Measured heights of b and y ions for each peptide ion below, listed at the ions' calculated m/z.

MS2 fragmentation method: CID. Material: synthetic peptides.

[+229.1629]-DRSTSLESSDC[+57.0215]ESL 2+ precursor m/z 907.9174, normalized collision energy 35
1596.701 ... 2 (b12+)
1470.638 ... 7 (y13+)
1307.628 ... 12 (b10+)
1192.601 ... 3 (b9+)
1105.569 ... 4 (b8+)
1018.537 ... 21 (b7+)
889.494 ... 11 (b6+)
842.370 ... 33 (b13++)
798.854 ... 54 (b12++)
797.298 ... 3 (y7+)
776.410 ... 3 (b5+)
734.333 ... 14 (b11++)
689.378 ... 6 (b4+)
654.317 ... 100 (b10++)
596.804 ... 3 (b9++)
588.330 ... 3 (b3+)
553.288 ... 3 (b8++)
509.772 ... 12 (b7++)
508.207 ... 2 (y4+)
501.298 ... 2 (b2+)
345.197 ... 7 (b1+)

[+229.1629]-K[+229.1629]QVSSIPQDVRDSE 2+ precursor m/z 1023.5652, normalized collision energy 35
1540.910 ... 3 (b10+)
1459.702 ... 6 (y13+)
1441.842 ... 96 (b9+)
1331.644 ... 6 (y12+)
1326.815 ... 4 (b8+)
1232.575 ... 10 (y11+)
1145.543 ... 6 (y10+)
1101.703 ... 51 (b6+)
1058.511 ... 3 (y9+)
988.619 ... 19 (b5+)
950.039 ... 17 (b13++)
945.427 ... 65 (y8+)
906.523 ... 75 (b12++)
901.587 ... 8 (b4+)
849.009 ... 13 (b11++)
848.374 ... 2 (y7+)
814.555 ... 13 (b3+)
770.959 ... 3 (b10++)
730.355 ... 2 (y13++)
721.424 ... 9 (b9++)
720.316 ... 4 (y6+)
715.487 ... 12 (b2+)
605.289 ... 100 (y5+)
587.428 ... 15 (b1+)
506.221 ... 3 (y4+)

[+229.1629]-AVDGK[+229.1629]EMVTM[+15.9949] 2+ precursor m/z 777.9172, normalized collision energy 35
1389.781 ... 1 (b9+)
1288.734 ... 7 (b8+)
1254.627 ... 4 (y9+)
1189.665 ... 4 (b7+)
1155.559 ... 6 (y8+)
1058.625 ... 3 (b6+)
1040.532 ... 57 (y7+)
929.582 ... 2 (b5+)
695.394 ... 69 (b9++)
644.870 ... 85 (b8++)
595.336 ... 47 (b7++)
572.324 ... 1 (b4+)
529.816 ... 26 (b6++)
515.303 ... 100 (b3+)
497.210 ... 1 (y4+)
465.295 ... 5 (b5++)
400.276 ... 8 (b2+)
301.207 ... 8 (b1+)
267.101 ... 3 (y2+)

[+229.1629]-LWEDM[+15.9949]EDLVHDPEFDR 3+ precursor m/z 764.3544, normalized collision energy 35
1376.661 ... 14 (b9+)
1371.618 ... 3 (y11+)
1277.592 ... 8 (b8+)
1164.508 ... 17 (b7+)
1127.548 ... 7 (y9+)
1058.972 ... 20 (b15++)
1049.481 ... 5 (b6+)
1014.464 ... 7 (y8+)
1001.459 ... 3 (b14++)
974.905 ... 5 (y15++)
927.924 ... 7 (b13++)
920.439 ... 5 (b5+)
915.396 ... 37 (y7+)
817.344 ... 2 (y13++)
814.877 ... 53 (b11++)
778.337 ... 17 (y6+)
773.403 ... 17 (b4+)
663.310 ... 100 (y5+)
658.376 ... 15 (b3+)
621.791 ... 7 (y10++)
564.278 ... 7 (y9++)
529.334 ... 5 (b2+)
507.736 ... 5 (y8++)
458.201 ... 20 (y7++)
437.214 ... 7 (y3+)
343.254 ... 5 (b1+)

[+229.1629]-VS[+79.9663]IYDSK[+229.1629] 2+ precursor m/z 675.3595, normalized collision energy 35
1021.480 ... 5 (y6+)
974.443 ... 2 (b6+)
887.411 ... 27 (b5+)
854.482 ... 34 (y5+)
772.384 ... 9 (b4+)
741.398 ... 36 (y4+)
609.321 ... 8 (b3+)
578.335 ... 12 (y3+)
511.244 ... 32 (y6++)
496.237 ... 5 (b2+)
463.308 ... 100 (y2+)
376.276 ... 10 (y1+)
329.239 ... 16 (b1+)

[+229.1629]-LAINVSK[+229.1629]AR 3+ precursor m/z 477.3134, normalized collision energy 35
1087.678 ... 2 (y8+)
1016.641 ... 1 (y7+)
903.557 ... 6 (y6+)
827.519 ... 1 (b6+)
789.514 ... 3 (y5+)
740.487 ... 8 (b5+)
690.446 ... 8 (y4+)
641.418 ... 51 (b4+)
628.411 ... 100 (b8++)
603.414 ... 3 (y3+)
592.892 ... 42 (b7++)
544.343 ... 45 (y8++)
527.375 ... 28 (b3+)
508.824 ... 10 (y7++)
452.282 ... 13 (y6++)
414.291 ... 37 (b2+)
395.261 ... 9 (y5++)
345.727 ... 7 (y4++)
343.254 ... 16 (b1+)
302.211 ... 3 (y3++)
246.156 ... 3 (y2+)
175.119 ... 22 (y1+)

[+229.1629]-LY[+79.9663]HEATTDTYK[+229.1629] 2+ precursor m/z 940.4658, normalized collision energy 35
1537.677 ... 6 (y10+)
1504.656 ... 9 (b10+)
1341.593 ... 1 (b9+)
1294.648 ... 14 (y9+)
1240.545 ... 72 (b8+)
1157.589 ... 12 (y8+)
1125.518 ... 2 (b7+)
1028.546 ... 32 (y7+)
1024.470 ... 4 (b6+)
957.509 ... 17 (y6+)
923.423 ... 55 (b5+)
856.461 ... 18 (y5+)
852.385 ... 41 (b4+)
769.342 ... 9 (y10++)
755.414 ... 15 (y4+)
752.832 ... 2 (b10++)
723.343 ... 17 (b3+)
640.387 ... 100 (y3+)
620.776 ... 3 (b8++)
586.284 ... 17 (b2+)
539.339 ... 15 (y2+)
514.777 ... 1 (y7++)
376.276 ... 28 (y1+)
343.254 ... 9 (b1+)

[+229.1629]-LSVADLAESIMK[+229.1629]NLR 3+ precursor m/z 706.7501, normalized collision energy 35
1403.824 ... 3 (y10+)
1359.739 ... 2 (b11+)
1290.740 ... 2 (y9+)
1228.699 ... 5 (b10+)
1219.703 ... 9 (y8+)
1115.615 ... 11 (b9+)
1090.660 ... 19 (y7+)
1028.583 ... 25 (b8+)
1003.628 ... 8 (y6+)
972.566 ... 55 (b14++)
916.024 ... 41 (b13++)
899.540 ... 19 (b7+)
890.544 ... 22 (y5+)
888.498 ... 100 (y14++)
859.002 ... 14 (b12++)
844.982 ... 11 (y13++)
828.503 ... 27 (b6+)
795.448 ... 3 (y12++)
759.504 ... 14 (y4+)
715.419 ... 69 (b5+)
645.874 ... 12 (y9++)
610.355 ... 33 (y8++)
600.392 ... 9 (b4+)
545.834 ... 73 (y7++)
502.318 ... 6 (y6++)
445.776 ... 6 (y5++)
402.246 ... 5 (y3+)
380.256 ... 3 (y4++)
343.254 ... 14 (b1+)
288.203 ... 5 (y2+)

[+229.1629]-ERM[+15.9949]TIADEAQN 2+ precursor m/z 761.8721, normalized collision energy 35
1262.625 ... 11 (b9+)
1062.545 ... 22 (b7+)
947.518 ... 6 (b6+)
876.481 ... 6 (b5+)
695.845 ... 94 (b10++)
631.816 ... 17 (b9++)
596.297 ... 28 (b8++)
531.776 ... 100 (b7++)

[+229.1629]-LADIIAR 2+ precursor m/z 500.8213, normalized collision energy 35
826.524 ... 21 (b6+)
755.486 ... 25 (b5+)
658.388 ... 13 (y6+)
642.402 ... 24 (b4+)
587.351 ... 4 (y5+)
529.318 ... 100 (b3+)
472.324 ... 99 (y4+)
414.291 ... 5 (b2+)
359.240 ... 1 (y3+)
343.254 ... 8 (b1+)
246.156 ... 1 (y2+)
175.119 ... 10 (y1+)

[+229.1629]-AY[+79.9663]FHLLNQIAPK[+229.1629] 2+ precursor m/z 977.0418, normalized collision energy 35
1577.808 ... 25 (b11+)
1480.755 ... 59 (b10+)
1409.847 ... 49 (y10+)
1296.634 ... 24 (b8+)
1262.778 ... 14 (y9+)
1168.575 ... 18 (b7+)
1125.719 ... 29 (y8+)
1054.532 ... 17 (b6+)
1012.635 ... 19 (y7+)
941.448 ... 56 (b5+)
899.551 ... 55 (y6+)
828.364 ... 26 (b4+)
789.408 ... 41 (b11++)
785.508 ... 13 (y5+)
740.881 ... 10 (b10++)
705.363 ... 9 (b9++)
691.305 ... 21 (b3+)
657.450 ... 26 (y4+)
648.821 ... 3 (b8++)
631.893 ... 8 (y9++)
584.791 ... 6 (b7++)
563.363 ... 4 (y8++)
544.366 ... 30 (y3+)
527.770 ... 2 (b6++)
506.821 ... 2 (y7++)
473.328 ... 100 (y2+)
450.279 ... 3 (y6++)
376.276 ... 83 (y1+)
301.207 ... 6 (b1+)

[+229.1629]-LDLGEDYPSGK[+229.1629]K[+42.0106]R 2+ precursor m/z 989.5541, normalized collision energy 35
1803.989 ... 2 (b12+)
1635.854 ... 4 (y12+)
1520.827 ... 12 (y11+)
1407.743 ... 7 (y10+)
1350.721 ... 2 (y9+)
1221.679 ... 9 (y8+)
1219.604 ... 1 (b9+)
1106.652 ... 96 (y7+)
1035.520 ... 10 (b7+)
943.589 ... 19 (y6+)
902.498 ... 10 (b12++)
872.456 ... 100 (b6+)
846.536 ... 4 (y5+)
818.431 ... 4 (y12++)
817.445 ... 2 (b11++)
760.917 ... 43 (y11++)
759.504 ... 4 (y4+)
757.429 ... 11 (b5+)
704.375 ... 2 (y10++)
702.482 ... 1 (y3+)
628.387 ... 5 (b4+)
611.343 ... 2 (y8++)
571.365 ... 5 (b3+)
553.830 ... 11 (y7++)
472.298 ... 2 (y6++)
458.281 ... 28 (b2+)
343.254 ... 5 (b1+)

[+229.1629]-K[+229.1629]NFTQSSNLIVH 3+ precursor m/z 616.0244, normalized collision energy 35
845.998 ... 84 (b11++)
796.464 ... 100 (b10++)
769.420 ... 2 (y7+)
739.922 ... 86 (b9++)
683.380 ... 31 (b8++)
626.359 ... 2 (b7++)
595.356 ... 2 (y5+)
582.843 ... 3 (b6++)
539.326 ... 4 (b5++)
475.297 ... 1 (b4++)
424.773 ... 1 (b3++)
255.145 ... 6 (y2+)